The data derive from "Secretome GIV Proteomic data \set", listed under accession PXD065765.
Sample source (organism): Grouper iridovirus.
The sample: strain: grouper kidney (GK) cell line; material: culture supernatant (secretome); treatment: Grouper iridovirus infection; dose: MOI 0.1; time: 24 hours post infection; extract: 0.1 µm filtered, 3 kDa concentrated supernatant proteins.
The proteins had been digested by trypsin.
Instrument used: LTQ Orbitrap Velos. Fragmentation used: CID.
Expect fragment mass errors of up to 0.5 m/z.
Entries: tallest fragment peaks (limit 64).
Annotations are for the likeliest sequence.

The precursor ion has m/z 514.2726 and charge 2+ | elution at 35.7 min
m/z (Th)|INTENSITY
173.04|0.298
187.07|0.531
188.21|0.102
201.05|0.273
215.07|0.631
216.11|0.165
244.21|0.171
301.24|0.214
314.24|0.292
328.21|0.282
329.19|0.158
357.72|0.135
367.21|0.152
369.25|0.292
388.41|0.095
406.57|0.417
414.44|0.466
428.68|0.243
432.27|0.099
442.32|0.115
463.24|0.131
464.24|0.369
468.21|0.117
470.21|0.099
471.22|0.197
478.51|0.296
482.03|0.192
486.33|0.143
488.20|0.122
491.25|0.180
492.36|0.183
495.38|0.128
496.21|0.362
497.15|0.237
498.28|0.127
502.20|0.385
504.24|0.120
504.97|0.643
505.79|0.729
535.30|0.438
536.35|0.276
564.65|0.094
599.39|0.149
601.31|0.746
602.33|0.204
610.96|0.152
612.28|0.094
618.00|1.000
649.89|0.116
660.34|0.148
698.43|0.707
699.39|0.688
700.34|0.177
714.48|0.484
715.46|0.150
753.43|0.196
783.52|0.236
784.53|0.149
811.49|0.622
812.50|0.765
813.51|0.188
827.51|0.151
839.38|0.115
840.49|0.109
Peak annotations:
464.24  y3
601.31  y4
301.24  y4^2
714.48  y5
357.72  y5^2
827.51  y6
414.44  y6^2
201.05  b2
314.24  b3
504.97  precursor-H2O^2
602.33  y4+i
715.46  y5+i
Suggested sequence: SLILHC(cam)ER
Posterior probability: 95%
Alternative assignments: none in contention
Monoisotopic mass: 1026.5280 Da
Mass error: +2.5 ppm
Share of listed intensity explained: 23%
Backbone bonds with an ion: 4 of 7
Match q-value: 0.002
Termini: one end was not made by the enzyme
Order taken from the database: S1-L2, C6-R8